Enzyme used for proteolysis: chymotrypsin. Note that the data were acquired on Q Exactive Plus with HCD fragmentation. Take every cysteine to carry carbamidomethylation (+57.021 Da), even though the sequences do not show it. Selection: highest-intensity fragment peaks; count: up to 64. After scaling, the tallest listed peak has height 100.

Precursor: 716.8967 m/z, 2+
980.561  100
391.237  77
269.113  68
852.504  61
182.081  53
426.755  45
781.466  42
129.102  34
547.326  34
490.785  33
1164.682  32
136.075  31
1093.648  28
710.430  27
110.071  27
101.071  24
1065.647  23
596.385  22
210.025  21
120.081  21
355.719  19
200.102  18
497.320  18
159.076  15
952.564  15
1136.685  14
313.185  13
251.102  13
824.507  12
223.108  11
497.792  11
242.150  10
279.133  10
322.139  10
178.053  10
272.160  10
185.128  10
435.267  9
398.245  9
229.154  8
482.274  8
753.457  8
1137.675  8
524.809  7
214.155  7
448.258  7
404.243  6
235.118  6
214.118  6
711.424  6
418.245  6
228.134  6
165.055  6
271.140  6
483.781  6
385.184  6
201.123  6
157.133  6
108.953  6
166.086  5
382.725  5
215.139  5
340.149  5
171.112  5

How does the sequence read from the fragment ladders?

From precursor m/z 716.8967 and charge 2+, the neutral mass comes to 1431.779 Da.

y ions, from the C-terminus, starting at water plus a proton (19.018):
y1 182.081: +163.063 = Y
y2 269.113: +87.032 = S
y3 340.149: +71.036 = A
From the last y ion to the whole peptide (MH+): 1092.64 = an unread stretch

Start at 1.007 (a proton) and follow the b series from the N-terminus:
b 497.320: +496.313 = an unread stretch
b 596.385: +99.065 = V
b 710.430: +114.045 = N
b 781.466: +71.036 = A
b 852.504: +71.038 = A
b 980.561: +128.057 = Q
b 1093.648: +113.087 = L/I
b 1164.682: +71.034 = A
Difference between MH+ less water and the last b ion: 250.09 = a gap that could be S + Y

Result: <gap 496.313>VNAAQLASY, incomplete where a mass is shown. L stands for leucine or isoleucine, which have the same mass.

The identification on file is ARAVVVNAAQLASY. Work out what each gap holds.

ARAVV accounts for the 496.313 gap (calc. 496.312).
Whole peptide: calculated 1431.783 Da, measured 1431.779.

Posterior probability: 0.99
Ions assigned: {"imm(Q)": 101.071, "imm(Y)": 136.075, "int. LA-CO": 157.133, "int. AS": 159.076, "int. AV": 171.112, "y1": 182.081, "int. LA": 185.128, "int. AQ": 200.102, "int. VN": 214.118, "int. QL-CO": 214.155, "int. QL": 242.150, "y2-H2O": 251.102, "y2": 269.113, "int. AAQ": 271.140, "int. LAS": 272.160, "int. VVN": 313.185, "y3-H2O": 322.139, "y3": 340.149, "b7(2+)": 355.719, "b8-NH3(2+)": 382.725, "int. NAAQ": 385.184, "b8(2+)": 391.237, "b9-NH3(2+)": 418.245, "b9(2+)": 426.755, "b10-NH3(2+)": 482.274, "b10(2+)": 490.785, "b5": 497.320, "b11(2+)": 547.326, "b6": 596.385, "b7": 710.430, "b8": 781.466, "a9": 824.507, "b9": 852.504, "a10": 952.564, "b10": 980.561, "a11": 1065.647, "b11": 1093.648, "a12": 1136.685, "b12": 1164.682}